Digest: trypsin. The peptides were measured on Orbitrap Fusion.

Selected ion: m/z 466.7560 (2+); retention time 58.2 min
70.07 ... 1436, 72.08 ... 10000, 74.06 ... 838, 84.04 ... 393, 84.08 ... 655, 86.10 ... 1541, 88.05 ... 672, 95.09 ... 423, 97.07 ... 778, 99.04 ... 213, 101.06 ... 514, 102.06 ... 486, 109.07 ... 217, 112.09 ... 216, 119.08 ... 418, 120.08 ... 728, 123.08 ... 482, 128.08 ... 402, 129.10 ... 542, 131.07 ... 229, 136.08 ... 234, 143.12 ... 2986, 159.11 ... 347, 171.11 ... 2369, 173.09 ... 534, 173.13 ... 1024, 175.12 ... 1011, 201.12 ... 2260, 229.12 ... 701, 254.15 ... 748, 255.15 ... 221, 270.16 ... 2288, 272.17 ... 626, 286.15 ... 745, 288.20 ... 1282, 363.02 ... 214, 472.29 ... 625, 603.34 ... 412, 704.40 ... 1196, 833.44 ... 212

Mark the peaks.
175.12 -> y1 +R | 288.20 -> y2 +L | 603.34 -> y5 +SLD | 704.40 -> y6 +T | 833.44 -> y7 +E | 229.12 -> b2 +VE | 201.12 -> a2 | 72.08 -> immonium V | 74.06 -> immonium T | 84.04 -> immonium E-H2O | 86.10 -> immonium L/I | 102.06 -> immonium E | 112.09 -> immonium R-NH3

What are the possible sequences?
VETSLDLR 99%

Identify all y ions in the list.
y1, y2, y5, y6 and y7.

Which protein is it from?
SET domain-containing protein (CHLRE_16g679781v5, A0A2K3CVY7), residues 55 to 62.